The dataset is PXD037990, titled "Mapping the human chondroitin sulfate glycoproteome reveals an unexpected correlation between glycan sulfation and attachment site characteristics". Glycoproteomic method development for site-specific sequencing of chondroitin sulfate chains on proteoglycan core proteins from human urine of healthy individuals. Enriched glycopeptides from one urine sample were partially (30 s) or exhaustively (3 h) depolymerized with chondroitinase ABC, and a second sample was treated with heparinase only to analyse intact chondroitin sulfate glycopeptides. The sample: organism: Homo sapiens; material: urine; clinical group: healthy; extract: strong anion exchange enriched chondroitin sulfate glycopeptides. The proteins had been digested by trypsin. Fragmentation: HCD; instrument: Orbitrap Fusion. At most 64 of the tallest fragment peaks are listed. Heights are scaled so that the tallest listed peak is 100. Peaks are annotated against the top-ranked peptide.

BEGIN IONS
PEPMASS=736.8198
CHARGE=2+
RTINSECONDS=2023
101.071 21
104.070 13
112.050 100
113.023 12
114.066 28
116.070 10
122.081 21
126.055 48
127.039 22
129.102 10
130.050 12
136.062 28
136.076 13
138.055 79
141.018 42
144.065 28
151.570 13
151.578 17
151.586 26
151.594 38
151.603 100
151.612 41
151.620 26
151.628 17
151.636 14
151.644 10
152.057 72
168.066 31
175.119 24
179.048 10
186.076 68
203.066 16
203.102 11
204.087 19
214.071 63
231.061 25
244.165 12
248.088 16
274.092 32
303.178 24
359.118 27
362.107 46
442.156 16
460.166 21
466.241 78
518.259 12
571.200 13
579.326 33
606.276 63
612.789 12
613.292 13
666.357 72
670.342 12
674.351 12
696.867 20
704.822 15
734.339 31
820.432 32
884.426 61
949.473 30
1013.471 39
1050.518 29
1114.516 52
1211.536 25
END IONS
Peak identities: 175.119 [y1], 303.178 [y2], 466.241 [y3], 579.326 [y4], 666.357 [y5], 884.426 [y7], 1013.471 [y8], 1114.516 [y9], 231.061 [b2], 359.118 [b3], 460.166 [b4], 820.432 [y7-64], 949.473 [y8-64], 1050.518 [y9-64], 612.789 [y10-18(2+)], 442.156 [b4-18], 571.200 [b5-18], 203.066 [a2], 704.822 [parent-64(2+)], 101.071 [immonium Q], 136.076 [immonium Y], 613.292 [y10-18(2+) iso1]
Plausible peptides:
* DDQTEM[+15.9949]ASIYQR - 99%
Modifications: oxidation on M6 | Mass error: +0.1 ppm | Precursor neutral mass: 1471.625 Da